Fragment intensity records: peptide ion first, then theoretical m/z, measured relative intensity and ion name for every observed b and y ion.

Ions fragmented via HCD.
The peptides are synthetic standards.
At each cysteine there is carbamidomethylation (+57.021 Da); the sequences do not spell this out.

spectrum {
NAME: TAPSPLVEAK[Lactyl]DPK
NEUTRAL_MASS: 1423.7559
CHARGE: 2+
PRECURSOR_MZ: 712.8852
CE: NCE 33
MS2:
147.113  8716 [y1] | 173.092  4639 [b2] |
270.145  2178 [b3] | 357.177  2229 [b4] |
454.230  10000 [b5] | 567.314  1973 [b6]
}

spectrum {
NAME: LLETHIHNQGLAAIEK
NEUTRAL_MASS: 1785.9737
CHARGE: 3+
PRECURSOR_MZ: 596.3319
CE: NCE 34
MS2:
147.113  7095 [y1] | 227.175  7661 [b2] |
276.155  6055 [y2] | 356.218  615 [b3] |
389.239  3281 [y3] | 422.737  401 [b7²⁺] |
460.277  3293 [y4] | 479.759  665 [b8²⁺] |
531.314  4126 [y5] | 540.793  2803 [y10²⁺] |
543.788  698 [b9²⁺] | 572.299  5269 [b10²⁺] |
594.325  2047 [b5] | 597.336  1593 [y11²⁺] |
628.841  2079 [b11²⁺] | 644.398  1155 [y6] |
664.359  3057 [b12²⁺] | 665.865  3989 [y12²⁺] |
699.878  1222 [b13²⁺] | 701.419  4749 [y7] |
707.409  1372 [b6] | 716.389  10000 [y13²⁺] |
780.910  8408 [y14²⁺] | 829.478  1432 [y8] |
837.452  5508 [y15²⁺] | 844.468  507 [b7] |
943.521  4294 [y9] | 958.510  528 [b8] |
1080.580  9028 [y10] | 1143.591  710 [b10] |
1193.664  3179 [y11] | 1398.749  683 [b13]
}

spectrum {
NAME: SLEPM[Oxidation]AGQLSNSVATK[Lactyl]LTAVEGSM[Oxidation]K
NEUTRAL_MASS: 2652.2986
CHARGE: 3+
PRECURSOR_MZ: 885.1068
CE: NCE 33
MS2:
147.113  6846 [y1] | 201.123  9780 [b2] |
284.126  2769 [y5²⁺] | 294.148  2225 [y2] |
330.166  4468 [b3] | 381.180  2147 [y3] |
438.202  7427 [y4] | 567.244  4993 [y5] |
666.313  5718 [y6] | 737.350  6948 [y7] |
830.371  3835 [b8] | 838.398  10000 [y8] |
951.482  8828 [y9] | 1151.598  3811 [y10] |
1252.645  3445 [y11] | 1323.682  5586 [y12]
}

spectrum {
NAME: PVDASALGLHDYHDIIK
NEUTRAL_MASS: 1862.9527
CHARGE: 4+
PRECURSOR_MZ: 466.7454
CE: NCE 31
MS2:
147.113  10000 [y1] | 187.144  188 [y3²⁺] |
197.128  6099 [b2] | 209.127  131 [y5³⁺] |
260.197  2917 [y2] | 312.155  5342 [b3] |
313.187  492 [y5²⁺] | 347.510  278 [y8³⁺] |
373.281  1376 [y3] | 383.193  2412 [b4] |
385.205  1061 [y9³⁺] | 394.719  823 [y6²⁺] |
404.212  2637 [y10³⁺] | 441.907  1243 [y11³⁺] |
459.558  155 [b13³⁺] | 470.225  1522 [b5] |
488.308  2805 [y4] | 497.900  1200 [b14³⁺] |
518.275  1252 [y14³⁺] | 520.762  8193 [y8²⁺] |
538.772  243 [b11²⁺] | 541.262  1748 [b6] |
605.814  6865 [y10²⁺] | 625.367  1181 [y5] |
662.356  5493 [y11²⁺] | 697.875  1671 [y12²⁺] |
711.367  695 [b8] | 741.391  1565 [y13²⁺] |
746.347  614 [b14²⁺] | 776.910  999 [y14²⁺] |
788.430  859 [y6] | 834.423  745 [y15²⁺] |
903.457  1512 [y7] | 1040.516  76 [y8]
}

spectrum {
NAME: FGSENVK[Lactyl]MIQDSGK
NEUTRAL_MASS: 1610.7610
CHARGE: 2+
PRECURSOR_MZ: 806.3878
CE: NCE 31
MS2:
147.113  10000 [y1] | 204.134  623 [y2] |
205.097  1798 [b2] | 291.166  2664 [y3] |
292.129  1044 [b3] | 406.193  1984 [y4] |
421.172  374 [b4] | 534.252  2190 [y5] |
596.306  608 [y10²⁺] | 647.336  1851 [y6] |
661.308  221 [b11²⁺] | 778.376  2515 [y7] |
834.399  289 [b7] | 965.440  282 [b8] |
978.492  4131 [y8] | 1077.561  1178 [y9] |
1206.582  249 [b10] | 1320.646  304 [y11] |
1464.700  107 [y13]
}

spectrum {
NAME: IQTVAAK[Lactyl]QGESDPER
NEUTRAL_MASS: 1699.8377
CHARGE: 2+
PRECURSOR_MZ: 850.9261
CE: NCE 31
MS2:
175.119  1566 [y1] | 242.150  6851 [b2] |
304.162  346 [y2] | 343.198  6221 [b3] |
401.214  10000 [y3] | 442.266  1028 [b4] |
485.272  165 [b9²⁺] | 513.303  446 [b5] |
516.241  1115 [y4] | 559.260  944 [y9²⁺] |
584.340  507 [b6] | 594.778  402 [y10²⁺] |
603.273  953 [y5] | 732.316  541 [y6] |
784.456  468 [b7] | 789.337  7236 [y7] |
917.396  3025 [y8] | 1117.512  2683 [y9] |
1188.549  3386 [y10] | 1259.586  5640 [y11] |
1358.655  2328 [y12] | 1459.702  3945 [y13]
}